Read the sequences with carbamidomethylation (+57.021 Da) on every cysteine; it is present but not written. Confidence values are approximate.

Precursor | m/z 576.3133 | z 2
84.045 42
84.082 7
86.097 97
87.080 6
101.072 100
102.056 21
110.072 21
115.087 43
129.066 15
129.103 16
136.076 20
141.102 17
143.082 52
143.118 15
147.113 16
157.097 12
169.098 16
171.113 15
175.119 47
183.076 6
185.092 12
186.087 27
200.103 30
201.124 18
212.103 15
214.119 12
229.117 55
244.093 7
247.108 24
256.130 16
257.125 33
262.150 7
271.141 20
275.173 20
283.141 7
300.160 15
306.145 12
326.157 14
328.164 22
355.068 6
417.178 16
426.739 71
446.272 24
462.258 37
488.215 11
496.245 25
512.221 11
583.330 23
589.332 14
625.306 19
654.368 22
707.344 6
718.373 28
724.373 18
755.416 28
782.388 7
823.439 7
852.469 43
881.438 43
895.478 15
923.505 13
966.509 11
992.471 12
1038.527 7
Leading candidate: IDAPTAHALSR
Posterior probability: 99%
Runners-up: none
Modifications: none
Explained intensity: 36%
Bonds covered: 9 of 10
Protein: ATP12 ATPase (Pden_0792, A1B060)
Organism: Paracoccus denitrificans
Residues the ladder does not order: A8-L9
Peak assignments:
imm. L/I: 86.097
imm. H: 110.072
y1: 175.119
a2: 201.124
b2: 229.117
y2: 262.150
b3: 300.160
y8^2+: 426.739
y4: 446.272
y9^2+: 462.258
y5: 583.330
y6: 654.368
y7: 755.416
y8: 852.469
y9: 923.505
y10: 1038.527

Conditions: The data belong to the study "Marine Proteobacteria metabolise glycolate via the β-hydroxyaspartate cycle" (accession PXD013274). Sample origin: Paracoccus denitrificans PD1222. Recorded for this sample: strain: PD1222; material: cells; time: mid-exponential phase; extract: SDS lysate, tryptic peptides (SP3). Digestion of the proteins employed trypsin. The mass spectrometer was Q Exactive.